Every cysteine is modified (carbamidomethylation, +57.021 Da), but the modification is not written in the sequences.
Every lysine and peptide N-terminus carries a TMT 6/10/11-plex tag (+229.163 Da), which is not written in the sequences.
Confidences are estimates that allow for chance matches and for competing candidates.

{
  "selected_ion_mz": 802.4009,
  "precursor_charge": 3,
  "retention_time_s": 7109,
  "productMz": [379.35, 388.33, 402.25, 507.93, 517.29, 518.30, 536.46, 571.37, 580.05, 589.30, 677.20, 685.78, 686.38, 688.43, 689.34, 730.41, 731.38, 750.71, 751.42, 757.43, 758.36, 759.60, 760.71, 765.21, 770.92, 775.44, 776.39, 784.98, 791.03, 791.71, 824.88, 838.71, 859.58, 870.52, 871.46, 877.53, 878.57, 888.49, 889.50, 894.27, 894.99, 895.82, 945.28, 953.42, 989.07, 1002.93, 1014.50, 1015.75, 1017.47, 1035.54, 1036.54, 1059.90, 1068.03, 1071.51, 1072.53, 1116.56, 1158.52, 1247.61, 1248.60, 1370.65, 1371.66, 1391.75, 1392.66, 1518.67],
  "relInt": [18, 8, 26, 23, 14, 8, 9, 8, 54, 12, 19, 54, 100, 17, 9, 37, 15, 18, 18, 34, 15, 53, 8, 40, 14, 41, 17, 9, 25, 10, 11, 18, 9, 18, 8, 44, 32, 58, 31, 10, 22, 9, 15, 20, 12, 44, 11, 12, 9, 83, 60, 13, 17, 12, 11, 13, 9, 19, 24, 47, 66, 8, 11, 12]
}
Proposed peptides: {"QACVSIFPDSGHFNVDNIR": "firm"}
Mods: only the fixed ones | Molecular formula: C102[13C]4H162N29[15N]O32S | Error: +0.5 ppm | Backbone bonds with an ion: 14 of 18 | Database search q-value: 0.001 | Organism: Homo sapiens | Measured neutral mass: 2404.181 Da
Assigned peaks: 1035.54 -> b7+; 1036.54 -> b7+ iso1; 888.49 -> b6+; 580.05 -> y10++; 685.78 -> y12++; 759.60 -> y13++; 1370.65 -> y12+; 877.53 -> y7+; 1002.93 -> b16++; 775.44 -> b5+; 765.21 -> b12++; 730.41 -> y6+; 757.43 -> b5-H2O+; 878.57 -> y7+ iso1; 889.50 -> b6+ iso1; 402.25 -> y3+; 507.93 -> y8++; 1247.61 -> b9+; 838.71 -> b13++; 870.52 -> b6-H2O+; 776.39 -> b5+ iso1; 688.43 -> b4+; 731.38 -> y6+ iso1; 945.28 -> b15++; 517.29 -> y4+; 1059.90 -> b17++; 989.07 -> y17++; 589.30 -> b3+; 1071.51 -> y9+; 1014.50 -> y8+; 859.58 -> y15++; 1158.52 -> y10+; 536.46 -> y9++; 689.34 -> b4+ iso1; 1017.47 -> b7-H2O+; 1391.75 -> b11+; 388.33 -> b5++

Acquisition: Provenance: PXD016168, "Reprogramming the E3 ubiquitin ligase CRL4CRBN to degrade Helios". The sample derives from Homo sapiens. The study develops small-molecule molecular glues that reprogram the CRL4-CRBN E3 ligase to degrade the Treg transcription factor Helios. Global proteomics in Jurkat cells treated with DMSO (triplicate) or 1 µM of compound ALV1 or ALV2 for 4 hours assesses degradation selectivity, with all conditions multiplexed in one TMT 11-plex pool analysed as 24 fractions. Sample details: run type: fraction series; strain: Jurkat; material: cells; health: T-cell acute lymphoblastic leukemia cell line; time: 4 hours; tmt channels: vehicle (DMSO) x3, ALV1 1 µM, ALV2 1 µM; fraction: 3. Cleavage enzyme: trypsin. The mass spectrometer used was Orbitrap Fusion Lumos, with CID as the fragmentation method. Low-resolution MS/MS; allow 0.5 m/z on fragment masses.